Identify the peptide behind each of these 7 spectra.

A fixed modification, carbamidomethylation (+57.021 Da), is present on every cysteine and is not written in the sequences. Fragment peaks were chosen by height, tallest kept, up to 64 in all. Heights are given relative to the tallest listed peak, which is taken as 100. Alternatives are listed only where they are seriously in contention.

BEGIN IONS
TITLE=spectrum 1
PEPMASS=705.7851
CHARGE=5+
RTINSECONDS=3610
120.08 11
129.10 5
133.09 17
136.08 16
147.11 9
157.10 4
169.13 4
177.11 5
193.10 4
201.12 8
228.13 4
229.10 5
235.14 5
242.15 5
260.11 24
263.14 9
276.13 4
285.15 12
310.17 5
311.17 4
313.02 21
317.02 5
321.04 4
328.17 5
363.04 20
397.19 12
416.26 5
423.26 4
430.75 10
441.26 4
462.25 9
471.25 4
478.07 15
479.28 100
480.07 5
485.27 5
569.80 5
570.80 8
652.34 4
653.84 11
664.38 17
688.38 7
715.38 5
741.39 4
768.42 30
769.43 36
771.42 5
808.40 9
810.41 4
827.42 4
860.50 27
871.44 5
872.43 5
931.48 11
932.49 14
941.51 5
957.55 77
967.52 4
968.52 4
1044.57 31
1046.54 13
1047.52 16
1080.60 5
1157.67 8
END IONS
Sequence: MQPVTIASLQASVLPMVSMVGVQLSPPVTFQLR
Confidence: 90%
Modified residues: none
Source protein: Nucleoplasmin-2 (NPM2, Q86SE8)
Precursor neutral mass: 3523.889 Da
Residues whose order the peaks leave open: M1-Q2, P3-A7, S8-L9, Q10-Q23, P27-V28, T29-F30, Q31-R33
Fragment assignments:
120.08	immonium F
129.10	int(VG-CO)
157.10	int(VG)
201.12	int(VT)
228.13	int(VQ)
229.10	int(PM)
242.15	int(LQ)
260.11	b_2
276.13	int(FQ)
285.15	int(GVQ)
328.17	int(PMV)
416.26	y_3
430.75	y_7++
479.28	y_8++
652.34	b_6-H2O
664.38	y_5
741.39	b_7
810.41	b_8-H2O
860.50	y_7
941.51	b_9
957.55	y_8
1044.57	y_9
1157.67	y_10

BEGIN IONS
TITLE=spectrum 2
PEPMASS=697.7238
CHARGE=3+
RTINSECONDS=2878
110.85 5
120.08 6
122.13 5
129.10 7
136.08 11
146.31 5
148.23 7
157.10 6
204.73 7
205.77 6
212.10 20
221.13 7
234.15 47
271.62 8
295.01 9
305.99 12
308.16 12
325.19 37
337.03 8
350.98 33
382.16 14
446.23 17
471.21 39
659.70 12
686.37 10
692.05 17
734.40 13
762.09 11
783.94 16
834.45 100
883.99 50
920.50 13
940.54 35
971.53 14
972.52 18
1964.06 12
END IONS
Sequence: NPLVTVSDLQHVTLKPN[Deamidated]SK
Confidence: 90%
Modified residues: deamidation on N17
Source protein: Proline-rich protein 11 (PRR11, Q96HE9)
Precursor neutral mass: 2090.150 Da
Residues whose order the peaks leave open: N1-P2, T5-V6, S7-K15, P16-N17, S18-K19
Fragment assignments:
129.10	y_1-H2O
212.10	b_2
234.15	y_2
308.16	b_3-NH3
325.19	b_3
446.23	y_4
692.05	precursor-NH3+++
734.40	y_13++
834.45	y_15++
883.99	y_16++
920.50	b_17-H2O++
940.54	y_17++

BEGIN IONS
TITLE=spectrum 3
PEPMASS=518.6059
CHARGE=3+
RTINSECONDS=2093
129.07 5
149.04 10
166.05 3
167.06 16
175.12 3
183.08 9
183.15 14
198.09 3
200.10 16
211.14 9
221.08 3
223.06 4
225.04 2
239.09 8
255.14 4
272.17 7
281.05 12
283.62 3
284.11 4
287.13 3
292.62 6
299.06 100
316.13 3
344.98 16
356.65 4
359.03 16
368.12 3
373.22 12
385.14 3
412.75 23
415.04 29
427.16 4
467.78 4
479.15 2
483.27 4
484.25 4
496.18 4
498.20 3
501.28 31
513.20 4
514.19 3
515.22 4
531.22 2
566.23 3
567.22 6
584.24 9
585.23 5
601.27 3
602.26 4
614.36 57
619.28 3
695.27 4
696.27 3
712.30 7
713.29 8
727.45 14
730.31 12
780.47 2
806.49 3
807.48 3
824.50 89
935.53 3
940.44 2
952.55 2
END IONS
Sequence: AQSGNGSQPLLQTPR
Confidence: 99%
Modified residues: none
Source protein: Protein sprouty homolog 2 (SPRY2, O43597)
Precursor neutral mass: 1552.796 Da
Residues whose order the peaks leave open: A1-Q2, G4-G6
Fragment assignments:
175.12	y_1
183.08	b_2-NH3
183.15	int(PL-CO)
200.10	b_2
211.14	int(PL)
255.14	y_2-NH3
272.17	y_2
287.13	b_3
316.13	int(SGNG)
373.22	y_3
412.75	y_7++
467.78	y_8-H2O++
483.27	y_4-H2O
484.25	y_4-NH3
498.20	b_6-NH3
501.28	y_4
515.22	b_6
584.24	b_7-H2O
602.26	b_7
614.36	y_5
712.30	b_8-H2O
713.29	b_8-NH3
727.45	y_6
730.31	b_8
806.49	y_7-H2O
824.50	y_7
935.53	y_8-NH3
940.44	b_10
952.55	y_8

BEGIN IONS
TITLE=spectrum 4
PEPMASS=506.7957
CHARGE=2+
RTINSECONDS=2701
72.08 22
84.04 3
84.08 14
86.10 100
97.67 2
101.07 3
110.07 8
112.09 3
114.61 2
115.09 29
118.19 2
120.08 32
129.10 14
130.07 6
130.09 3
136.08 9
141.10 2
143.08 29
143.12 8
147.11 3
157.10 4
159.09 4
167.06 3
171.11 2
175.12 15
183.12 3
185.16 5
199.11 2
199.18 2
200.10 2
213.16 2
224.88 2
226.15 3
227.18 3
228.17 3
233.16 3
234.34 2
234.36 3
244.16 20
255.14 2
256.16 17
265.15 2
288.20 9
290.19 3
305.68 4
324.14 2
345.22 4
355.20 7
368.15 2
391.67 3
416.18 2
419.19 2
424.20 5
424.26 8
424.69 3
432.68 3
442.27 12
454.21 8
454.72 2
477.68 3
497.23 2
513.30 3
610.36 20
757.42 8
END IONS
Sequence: [Carbamyl]-VIFPAPTPK
Confidence: 99%
Modified residues: carbamylation on the N-terminus
Source protein: NAD(P) transhydrogenase, mitochondrial (NNT, Q13423)
Precursor neutral mass: 1011.577 Da
Residues whose order the peaks leave open: P6-T7
Fragment assignments:
72.08	immonium V
84.08	immonium K-NH3
86.10	immonium L/I
115.09	a_1
120.08	immonium F
129.10	y_1-H2O
130.09	y_1-NH3
143.08	b_1
147.11	y_1
171.11	int(PT-CO)
199.11	int(PT)
226.15	y_2-H2O
228.17	a_2
244.16	y_2
256.16	b_2
305.68	y_6++
424.26	y_4-H2O
442.27	y_4
513.30	y_5
610.36	y_6
757.42	y_7

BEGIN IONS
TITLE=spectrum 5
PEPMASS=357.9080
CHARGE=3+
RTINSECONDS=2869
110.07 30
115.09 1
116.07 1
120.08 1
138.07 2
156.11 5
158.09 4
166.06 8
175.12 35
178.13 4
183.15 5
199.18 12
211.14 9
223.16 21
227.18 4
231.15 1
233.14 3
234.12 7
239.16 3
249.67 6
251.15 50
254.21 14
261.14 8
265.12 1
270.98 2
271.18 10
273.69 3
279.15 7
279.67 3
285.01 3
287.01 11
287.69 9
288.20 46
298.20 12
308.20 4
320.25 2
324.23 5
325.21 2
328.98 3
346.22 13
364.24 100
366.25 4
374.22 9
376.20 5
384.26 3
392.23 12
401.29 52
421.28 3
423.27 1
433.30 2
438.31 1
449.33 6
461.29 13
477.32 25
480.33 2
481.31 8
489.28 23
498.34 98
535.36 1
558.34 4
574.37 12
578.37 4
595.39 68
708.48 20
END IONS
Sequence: IIHLPPLIR
Confidence: 99%
Modified residues: none
Source protein: Immunoglobulin-like domain-containing receptor 1 (ILDR1, Q86SU0)
Precursor neutral mass: 1070.702 Da
Residues whose order the peaks leave open: none
Fragment assignments:
110.07	immonium H
158.09	y_1-NH3
175.12	y_1
183.15	int(LP-CO)
199.18	a_2
211.14	int(LP)
223.16	int(IH-CO)
227.18	b_2
239.16	b_4++
249.67	y_4++
251.15	int(IH)
271.18	y_2-NH3
287.69	b_5++
288.20	y_2
298.20	y_5++
308.20	int(LPP)
324.23	int(PLI)
346.22	b_3-H2O
364.24	b_3
384.26	y_3-NH3
401.29	y_3
421.28	int(LPPL)
423.27	y_7++
449.33	a_4
461.29	int(IHLP)
477.32	b_4
481.31	y_4-NH3
498.34	y_4
574.37	b_5
578.37	y_5-NH3
595.39	y_5
708.48	y_6

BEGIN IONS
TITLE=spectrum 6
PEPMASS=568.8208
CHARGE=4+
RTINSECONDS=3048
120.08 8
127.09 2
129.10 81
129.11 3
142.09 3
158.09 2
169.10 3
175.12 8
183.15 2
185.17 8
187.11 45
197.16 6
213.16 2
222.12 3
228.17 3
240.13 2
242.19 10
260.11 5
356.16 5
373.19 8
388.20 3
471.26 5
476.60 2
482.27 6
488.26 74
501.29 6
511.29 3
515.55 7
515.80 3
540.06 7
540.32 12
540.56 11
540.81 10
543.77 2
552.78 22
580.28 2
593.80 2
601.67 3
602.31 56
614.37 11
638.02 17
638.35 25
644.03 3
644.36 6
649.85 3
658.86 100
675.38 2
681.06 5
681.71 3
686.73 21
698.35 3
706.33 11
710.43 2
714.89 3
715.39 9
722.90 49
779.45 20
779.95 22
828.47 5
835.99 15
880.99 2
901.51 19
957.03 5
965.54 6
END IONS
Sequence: DVKQMLLKLVELRSSNWGR
Confidence: 99%
Modified residues: none
Source protein: Polyadenylate-binding protein-interacting protein 1 (PAIP1, Q9H074)
Precursor neutral mass: 2271.254 Da
Residues whose order the peaks leave open: L12-R13, S14-G18
Fragment assignments:
129.11	immonium R
158.09	y_1-NH3
175.12	y_1
185.17	int(LV-CO)
187.11	a_2
213.16	int(LV)
228.17	int(VK)
242.19	int(LK)
260.11	int(QM)
373.19	int(QML)
388.20	int(KQM)
471.26	b_4
482.27	y_12+++
488.26	y_8++
501.29	int(KQML)
540.06	y_18++++
540.32	y_18++++ isotope
540.56	y_18++++ 2nd isotope
540.81	y_18++++ 3rd isotope
543.77	y_9-H2O++
552.78	y_9++
593.80	y_10-NH3++
602.31	y_10++
644.03	y_16+++
649.85	y_11-H2O++
658.86	y_11++
686.73	y_17+++
698.35	b_6-NH3
706.33	y_6
715.39	b_6
722.90	y_12++
779.45	y_13++
779.95	y_13++ isotope
828.47	b_7
835.99	y_14++
901.51	y_15++
957.03	y_16-NH3++
965.54	y_16++

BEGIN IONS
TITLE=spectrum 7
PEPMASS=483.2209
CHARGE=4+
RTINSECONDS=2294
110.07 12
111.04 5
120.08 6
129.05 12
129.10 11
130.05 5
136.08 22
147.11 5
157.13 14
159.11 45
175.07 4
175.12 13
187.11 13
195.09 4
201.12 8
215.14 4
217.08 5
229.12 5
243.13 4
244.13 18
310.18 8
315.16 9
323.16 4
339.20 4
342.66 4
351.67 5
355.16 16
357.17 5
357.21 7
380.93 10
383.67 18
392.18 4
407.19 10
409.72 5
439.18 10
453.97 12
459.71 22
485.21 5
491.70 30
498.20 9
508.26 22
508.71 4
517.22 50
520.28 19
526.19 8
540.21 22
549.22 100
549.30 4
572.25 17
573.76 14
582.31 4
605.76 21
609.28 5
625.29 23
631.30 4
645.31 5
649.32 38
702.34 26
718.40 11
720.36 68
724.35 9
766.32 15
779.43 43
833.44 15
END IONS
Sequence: KDLYEAIDSEGHSYM[Oxidation]R
Confidence: 99%
Modified residues: oxidation on M15
Source protein: Small integral membrane protein 8 (SMIM8, Q96KF7)
Precursor neutral mass: 1928.854 Da
Residues whose order the peaks leave open: K1-D2, S9-E10, Y14-M15
Fragment assignments:
110.07	immonium H
136.08	immonium Y
175.12	y_1
195.09	int(GH)
201.12	int(DL-CO)
217.08	int(SE)
229.12	int(DL)
244.13	b_2
323.16	y_5-CH4SO++
339.20	b_3-H2O
351.67	y_6-CH4SO++
355.16	y_5++
357.21	b_3
383.67	y_6++
392.18	int(DLY)
439.18	y_7-H2O++
459.71	y_8-CH4SO++
485.21	y_3
491.70	y_8++
517.22	y_9-CH4SO++
520.28	b_4
540.21	y_9-H2O++
549.22	y_9++
572.25	y_4
573.76	b_10-H2O++
605.76	y_10++
631.30	b_5-H2O
645.31	y_5-CH4SO
649.32	b_5
702.34	b_6-H2O
720.36	b_6
766.32	y_6
833.44	b_7

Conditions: The sample originates from Homo sapiens. Proteolysis was carried out with trypsin. How were the ions fragmented? By HCD.